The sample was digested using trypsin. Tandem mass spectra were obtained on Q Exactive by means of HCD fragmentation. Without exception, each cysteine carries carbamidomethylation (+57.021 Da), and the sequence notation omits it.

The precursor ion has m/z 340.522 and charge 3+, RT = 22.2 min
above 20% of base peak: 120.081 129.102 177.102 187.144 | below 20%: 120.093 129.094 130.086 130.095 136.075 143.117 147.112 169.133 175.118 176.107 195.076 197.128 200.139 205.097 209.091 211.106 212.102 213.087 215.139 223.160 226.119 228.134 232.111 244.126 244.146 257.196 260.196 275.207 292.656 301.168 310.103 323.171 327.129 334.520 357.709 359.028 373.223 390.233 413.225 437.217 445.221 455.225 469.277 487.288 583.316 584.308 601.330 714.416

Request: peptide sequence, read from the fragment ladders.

Precursor neutral mass is 1018.544 Da (m/z 340.522, charge state 3+).

The y-ion series, read from the C-terminus, with a start of 19.018 (water plus a proton):
y1 147.112: +128.094 = K
y2 275.207: +128.095 = K
y3 390.233: +115.026 = D
y4 487.288: +97.055 = P
y5 601.330: +114.042 = N
y6 714.416: +113.086 = L/I
Subtract the last y ion from the whole peptide (MH+): 305.14 = a gap, not read here

Putting the steps together: {305.14}LNPDKK. This is not a full sequence. L is written for L/I.

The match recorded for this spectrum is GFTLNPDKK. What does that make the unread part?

305.14: GFT, 305.138 by calculation
The whole peptide comes to 1018.545 Da, against 1018.544 measured.

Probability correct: 0.99
Fragment annotation: 147.112 [y1], 275.207 [y2], 390.233 [y3], 487.288 [y4], 244.146 [y4++], 601.330 [y5], 301.168 [y5++], 714.416 [y6], 357.709 [y6++], 205.097 [b2], 129.102 [y1-H2O], 130.086 [y1-NH3], 257.196 [y2-H2O], 469.277 [y4-H2O], 583.316 [y5-H2O], 584.308 [y5-NH3], 292.656 [y5-NH3++], 177.102 [a2], 334.520 [precursor-H2O+++], 187.144 [internal TL-CO], 197.128 [internal TL-H2O], 200.139 [internal LN-CO], 212.102 [internal NP], 213.087 [internal PD], 215.139 [internal TL], 228.134 [internal LN], 327.129 [internal NPD], 455.225 [internal NPDK], 120.081 [immonium F]